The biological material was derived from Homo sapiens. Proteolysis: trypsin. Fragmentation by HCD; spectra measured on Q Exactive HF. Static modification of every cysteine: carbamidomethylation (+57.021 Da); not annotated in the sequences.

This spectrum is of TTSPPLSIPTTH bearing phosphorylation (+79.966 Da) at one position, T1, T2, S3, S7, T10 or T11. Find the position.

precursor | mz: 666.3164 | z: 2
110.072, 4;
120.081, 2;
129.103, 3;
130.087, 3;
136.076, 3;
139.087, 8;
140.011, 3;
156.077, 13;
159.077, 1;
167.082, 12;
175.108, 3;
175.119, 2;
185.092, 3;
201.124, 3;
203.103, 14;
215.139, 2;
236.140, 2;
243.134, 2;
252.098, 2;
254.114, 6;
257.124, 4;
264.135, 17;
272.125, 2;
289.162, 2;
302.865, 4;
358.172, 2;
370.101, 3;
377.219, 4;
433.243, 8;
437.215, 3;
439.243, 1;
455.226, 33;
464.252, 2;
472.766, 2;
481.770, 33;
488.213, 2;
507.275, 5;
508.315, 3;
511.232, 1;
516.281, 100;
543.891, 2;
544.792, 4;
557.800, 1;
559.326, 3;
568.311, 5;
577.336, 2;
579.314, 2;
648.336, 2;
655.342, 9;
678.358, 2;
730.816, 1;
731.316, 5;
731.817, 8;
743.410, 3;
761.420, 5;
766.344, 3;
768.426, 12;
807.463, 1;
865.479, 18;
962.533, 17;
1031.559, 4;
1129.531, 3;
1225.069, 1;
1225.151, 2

There is a fit between b2 at 203.103 and y10 at 1129.531 and S3, and none between b2 at 203.103 and y10 at 1129.531 and T2. The signal assigned to b2 at 203.103 and y10 at 1129.531 is compatible with S3 and not with T1. y9++ at 481.770, y8 at 865.479 and y9 at 962.533 can be matched with the modification on S3, but not with it on S7. Localized to S3: TTS[+79.9663]PPLSIPTTH.

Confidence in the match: firm, 99%
Interpreted peaks: 516.281 is y10-H3PO4++, 455.226 is y4, 481.770 is y9++, 865.479 is y8, 962.533 is y9, 203.103 is b2, 156.077 is y1, 768.426 is y7, 655.342 is y6, 433.243 is y8++, 568.311 is y5, 110.072 is H immonium, 1031.559 is y10-H3PO4, 257.124 is y2, 185.092 is b2-H2O, 370.101 is b3, 201.124 is internal LS, 437.215 is y4-H2O, 1129.531 is y10, 175.108 is a2, 508.315 is internal PPLSI, 579.314 is b6-H3PO4, 358.172 is y3, 272.125 is b3-H3PO4, 472.766 is y9-H2O++